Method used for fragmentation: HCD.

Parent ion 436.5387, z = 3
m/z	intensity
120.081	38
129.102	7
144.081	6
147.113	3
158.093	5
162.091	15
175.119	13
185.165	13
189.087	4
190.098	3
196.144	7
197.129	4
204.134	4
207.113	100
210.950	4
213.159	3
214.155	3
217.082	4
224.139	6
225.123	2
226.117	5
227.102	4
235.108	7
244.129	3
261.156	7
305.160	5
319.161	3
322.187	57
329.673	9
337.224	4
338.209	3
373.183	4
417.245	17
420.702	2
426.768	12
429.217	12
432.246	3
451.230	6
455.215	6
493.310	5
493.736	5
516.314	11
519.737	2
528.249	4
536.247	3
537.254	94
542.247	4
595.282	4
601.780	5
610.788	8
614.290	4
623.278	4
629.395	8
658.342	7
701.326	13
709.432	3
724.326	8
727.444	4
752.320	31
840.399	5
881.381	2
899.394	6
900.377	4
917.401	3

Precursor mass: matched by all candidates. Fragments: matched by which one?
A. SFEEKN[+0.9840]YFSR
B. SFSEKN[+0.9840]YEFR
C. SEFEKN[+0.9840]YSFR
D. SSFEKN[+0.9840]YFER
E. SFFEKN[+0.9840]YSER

SFSEKN[+0.9840]YEFR, choice B.

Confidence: very likely
Annotated peaks: 120.081 [imm. F], 158.093 [y1-NH3], 175.119 [y1], 189.087 [SE-CO internal], 207.113 [a2], 217.082 [SE internal], 226.117 [y3²⁺], 235.108 [b2], 244.129 [KN[+0.9840] internal], 305.160 [y2-NH3], 322.187 [y2], 420.702 [y6-NH3²⁺], 429.217 [y6²⁺], 451.230 [y3], 493.736 [y7²⁺], 528.249 [y8-H2O²⁺], 537.254 [y8²⁺], 601.780 [y9-H2O²⁺], 610.788 [y9²⁺], 614.290 [y4], 840.399 [y6-NH3]